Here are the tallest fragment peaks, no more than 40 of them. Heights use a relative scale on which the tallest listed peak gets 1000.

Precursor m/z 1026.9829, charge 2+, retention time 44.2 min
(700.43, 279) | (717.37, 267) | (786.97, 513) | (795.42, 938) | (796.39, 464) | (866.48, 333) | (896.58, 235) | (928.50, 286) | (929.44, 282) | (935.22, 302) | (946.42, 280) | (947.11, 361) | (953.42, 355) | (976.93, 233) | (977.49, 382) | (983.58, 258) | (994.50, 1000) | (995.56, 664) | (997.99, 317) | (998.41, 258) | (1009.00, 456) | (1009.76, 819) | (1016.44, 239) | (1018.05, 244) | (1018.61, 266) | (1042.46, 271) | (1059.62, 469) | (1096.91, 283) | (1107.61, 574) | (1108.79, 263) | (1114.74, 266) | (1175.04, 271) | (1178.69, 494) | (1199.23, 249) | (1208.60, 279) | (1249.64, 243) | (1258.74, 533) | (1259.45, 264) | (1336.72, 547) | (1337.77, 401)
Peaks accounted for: {"y7": 795.42, "y8": 866.48, "y9": 994.50, "y10": 1107.61, "y11": 1178.69, "y12": 1249.64, "y13": 1336.72, "y18(2+)": 947.11, "b6": 717.37, "b9": 946.42, "b10": 1059.62, "b12": 1258.74, "b6-NH3": 700.43, "b9-H2O": 928.50, "b10-NH3": 1042.46, "precursor-H2O(2+)": 1018.05, "y7 13C": 796.39, "y9 13C": 995.56, "y10 13C": 1108.79, "y13 13C": 1337.77}
Shortlist: {"C[+57.0215]LSENISAAIQAN[+0.9840]GEM[+15.9949]VTK": "75%"}
Observed mass: 2051.951 Da

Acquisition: The sample analysed here came from Homo sapiens. Digestion was done with trypsin. Note that the data were acquired on Orbitrap Fusion with CID fragmentation. Fragment m/z values are accurate only to about 0.5.